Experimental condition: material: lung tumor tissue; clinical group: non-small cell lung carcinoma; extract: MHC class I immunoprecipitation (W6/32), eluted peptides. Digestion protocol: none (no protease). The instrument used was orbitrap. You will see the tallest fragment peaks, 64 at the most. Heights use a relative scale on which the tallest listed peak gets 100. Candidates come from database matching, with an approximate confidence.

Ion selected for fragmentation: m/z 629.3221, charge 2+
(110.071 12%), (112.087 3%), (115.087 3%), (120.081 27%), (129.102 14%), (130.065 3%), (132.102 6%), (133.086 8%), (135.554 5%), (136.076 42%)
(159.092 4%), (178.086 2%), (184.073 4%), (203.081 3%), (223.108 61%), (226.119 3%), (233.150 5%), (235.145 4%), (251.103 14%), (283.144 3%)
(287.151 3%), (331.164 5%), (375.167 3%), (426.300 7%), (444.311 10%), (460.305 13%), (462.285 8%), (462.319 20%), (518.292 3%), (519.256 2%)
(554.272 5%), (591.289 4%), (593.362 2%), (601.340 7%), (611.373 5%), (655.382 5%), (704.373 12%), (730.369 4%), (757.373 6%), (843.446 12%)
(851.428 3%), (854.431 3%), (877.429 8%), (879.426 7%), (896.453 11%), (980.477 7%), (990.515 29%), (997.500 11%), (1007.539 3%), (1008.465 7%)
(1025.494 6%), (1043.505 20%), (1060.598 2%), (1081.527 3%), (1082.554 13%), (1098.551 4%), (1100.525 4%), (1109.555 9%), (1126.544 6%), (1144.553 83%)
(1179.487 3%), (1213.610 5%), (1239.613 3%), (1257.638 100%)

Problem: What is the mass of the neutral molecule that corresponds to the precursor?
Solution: 1256.630 Da, calculated as (m/z − 1.00728) × 2.

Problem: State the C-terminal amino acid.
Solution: It is leucine or isoleucine (L/I).

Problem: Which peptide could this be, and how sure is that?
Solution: SYFRWRETL (confident, 99%)

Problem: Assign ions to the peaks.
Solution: 132.102 -> y1, 233.150 -> y2, 518.292 -> y4, 704.373 -> y5, 1007.539 -> y7, 251.103 -> b2, 554.272 -> b4, 896.453 -> b6, 1025.494 -> b7, 1126.544 -> b8, 843.446 -> y6-NH3, 990.515 -> y7-NH3, 879.426 -> b6-NH3, 1008.465 -> b7-NH3, 223.108 -> a2, 997.500 -> a7, 1098.551 -> a8, 1257.638 -> precursor, 112.087 -> immonium R-NH3, 120.081 -> immonium F, 136.076 -> immonium Y, 159.092 -> immonium W